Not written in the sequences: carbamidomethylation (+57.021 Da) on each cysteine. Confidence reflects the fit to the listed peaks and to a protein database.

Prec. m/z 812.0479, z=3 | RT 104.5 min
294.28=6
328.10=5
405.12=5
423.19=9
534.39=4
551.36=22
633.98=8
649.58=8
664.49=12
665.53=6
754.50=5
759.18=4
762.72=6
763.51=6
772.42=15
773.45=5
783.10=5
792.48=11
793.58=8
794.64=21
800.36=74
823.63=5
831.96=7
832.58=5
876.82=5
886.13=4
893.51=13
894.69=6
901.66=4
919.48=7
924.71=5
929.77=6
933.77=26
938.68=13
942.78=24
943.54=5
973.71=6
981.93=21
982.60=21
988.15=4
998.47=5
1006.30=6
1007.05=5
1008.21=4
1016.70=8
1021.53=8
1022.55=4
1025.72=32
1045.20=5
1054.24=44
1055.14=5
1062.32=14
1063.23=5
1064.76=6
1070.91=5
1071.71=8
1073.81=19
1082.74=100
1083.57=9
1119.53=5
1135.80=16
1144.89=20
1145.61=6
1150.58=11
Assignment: (fo)-IEGGSSNVFSMFEQTQIQEFK (prob. 75%)
Observed mass: 2433.122 Da
What each peak is:
y2: 294.28
y3: 423.19
y4: 551.36
y5: 664.49
y6: 792.48
y7: 893.51
y8: 1021.53
y9: 1150.58
y10^2: 649.58
y13^2: 831.96
y15^2: 938.68
y16^2: 981.93
y17^2: 1025.72
y18^2: 1054.24
y19^2: 1082.74
b3: 328.10
b8: 772.42
b9: 919.48
b17^2: 942.78
b20^2: 1144.89
b11-18: 1119.53
b20-18^2: 1135.80
y5 isotope: 665.53
b8 isotope: 773.45
y7 isotope: 894.69
y8 isotope: 1022.55

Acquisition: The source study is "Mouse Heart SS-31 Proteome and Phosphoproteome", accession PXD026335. The sample was obtained from Mus musculus. The sample: material: heart; extract: phosphopeptide enrichment (Fe-IMAC); method: LTQ Orbitrap Velos, CID ion trap MS/MS. The proteins had been digested by trypsin. Fragmentation: CID. Fragment masses are of low resolution, good to about 0.5 m/z.